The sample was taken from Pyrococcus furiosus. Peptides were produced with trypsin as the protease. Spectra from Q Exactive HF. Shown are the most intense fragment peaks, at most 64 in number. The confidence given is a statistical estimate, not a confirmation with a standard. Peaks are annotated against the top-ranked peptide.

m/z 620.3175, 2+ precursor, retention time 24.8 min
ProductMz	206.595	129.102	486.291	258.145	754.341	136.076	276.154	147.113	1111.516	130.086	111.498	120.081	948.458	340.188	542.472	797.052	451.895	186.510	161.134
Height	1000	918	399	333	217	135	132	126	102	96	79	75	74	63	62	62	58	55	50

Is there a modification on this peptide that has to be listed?
No.

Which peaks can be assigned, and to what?
y1 147.113; y2 276.154; y4 486.291; y8 948.458; y9 1111.516; b6 754.341; y1-H2O 129.102; y1-NH3 130.086; y2-H2O 258.145; immonium F 120.081; immonium Y 136.076

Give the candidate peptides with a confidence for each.
KYEEGFPIEK [99%]

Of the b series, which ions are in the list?
b6.